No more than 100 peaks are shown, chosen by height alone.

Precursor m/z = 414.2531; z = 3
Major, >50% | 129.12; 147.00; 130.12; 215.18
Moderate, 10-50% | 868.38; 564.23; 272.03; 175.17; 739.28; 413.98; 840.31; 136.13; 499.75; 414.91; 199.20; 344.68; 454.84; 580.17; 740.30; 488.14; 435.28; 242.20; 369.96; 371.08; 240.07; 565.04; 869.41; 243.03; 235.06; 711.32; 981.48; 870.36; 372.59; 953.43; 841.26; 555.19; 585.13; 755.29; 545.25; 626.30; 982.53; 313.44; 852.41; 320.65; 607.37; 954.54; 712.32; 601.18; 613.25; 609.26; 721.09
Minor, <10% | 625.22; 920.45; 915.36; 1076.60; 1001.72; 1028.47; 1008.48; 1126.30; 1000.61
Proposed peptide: LEQMRPLLIK
Posterior probability: 0.99
Competing matches: none
Formula: C56H101N15O14S; Theoretical neutral mass: 1239.7373 Da; Taxon: Xenopus laevis; Measured neutral mass: 1239.737 Da; Residues whose order the peaks leave open: Q3-M4, R5-P6
Peak labels:
147.00,y1
739.28,y6
499.75,y8++
564.23,y9++
755.29,b6
868.38,b7
981.48,b8
129.12,y1-H2O
320.65,b5-H2O++
1076.60,b9-H2O
215.18,a2
740.30,y6 M+1
869.41,b7 M+1
982.53,b8 M+1

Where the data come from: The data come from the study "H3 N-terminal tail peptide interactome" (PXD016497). The origin of the sample is Xenopus laevis. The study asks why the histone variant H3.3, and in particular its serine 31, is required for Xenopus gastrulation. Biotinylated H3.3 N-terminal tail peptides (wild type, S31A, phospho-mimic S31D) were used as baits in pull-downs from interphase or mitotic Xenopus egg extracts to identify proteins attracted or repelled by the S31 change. Conditions of this sample: material: egg extract; extract: biotinylated H3.3 N-terminal tail peptide pull-down, streptavidin beads. The peptides come from proteins digested with trypsin. The fragmentation method was HCD, and the measurements were made on Orbitrap Fusion. Fragment masses are of low resolution, good to about 0.5 m/z.